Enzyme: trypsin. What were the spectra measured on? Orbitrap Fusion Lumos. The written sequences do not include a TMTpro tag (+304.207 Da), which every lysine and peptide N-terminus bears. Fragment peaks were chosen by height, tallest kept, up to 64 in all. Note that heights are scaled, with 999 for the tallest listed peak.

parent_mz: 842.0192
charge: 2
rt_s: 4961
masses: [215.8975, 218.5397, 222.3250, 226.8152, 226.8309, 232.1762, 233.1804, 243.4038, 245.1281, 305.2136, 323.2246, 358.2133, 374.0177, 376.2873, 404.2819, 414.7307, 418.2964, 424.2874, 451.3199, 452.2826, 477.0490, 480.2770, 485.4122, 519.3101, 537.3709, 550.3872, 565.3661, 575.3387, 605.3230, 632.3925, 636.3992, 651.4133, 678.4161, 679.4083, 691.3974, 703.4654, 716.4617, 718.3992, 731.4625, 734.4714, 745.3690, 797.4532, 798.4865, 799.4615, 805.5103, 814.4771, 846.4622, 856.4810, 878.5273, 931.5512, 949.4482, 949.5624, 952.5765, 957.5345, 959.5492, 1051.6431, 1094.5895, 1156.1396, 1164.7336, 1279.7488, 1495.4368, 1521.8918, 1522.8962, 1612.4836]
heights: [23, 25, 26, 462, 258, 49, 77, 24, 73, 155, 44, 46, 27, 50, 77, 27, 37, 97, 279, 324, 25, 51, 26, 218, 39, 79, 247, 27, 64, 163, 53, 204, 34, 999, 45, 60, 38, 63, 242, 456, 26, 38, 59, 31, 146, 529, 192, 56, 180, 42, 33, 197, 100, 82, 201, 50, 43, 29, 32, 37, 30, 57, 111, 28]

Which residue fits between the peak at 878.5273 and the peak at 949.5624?
The separation is 71.0351, consistent with alanine (A) at residue mass 71.0371.

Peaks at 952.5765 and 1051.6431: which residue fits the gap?
The distance between the peaks is 99.0666, which fits the residue mass of valine (V), 99.0684.

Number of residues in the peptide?
10 amino acid residues.

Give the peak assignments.
y1 451.3199
y2 550.3872
y4 734.4714
y5 805.5103
y6 952.5765
y7 1051.6431
y8 1164.7336
y9 1279.7488
b1 404.2819
b2 519.3101
b3 632.3925
b4 731.4625
b5 878.5273
b6 949.5624
y4-H2O 716.4617
b6-H2O 931.5512
a1 376.2873
a4 703.4654
tag ion 305.2136

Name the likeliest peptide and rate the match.
VDLVFAPSVK - near certain
Likely also present: ENGLQIPFIIHTGYGQK, charge 3, m/z 841.81; its peaks: b3 605.3230, y3 636.3992, b4 718.3992, y4 799.4615, b5 846.4622, y5 856.4810, y6 957.5345, b6 959.5492, y7 1094.5895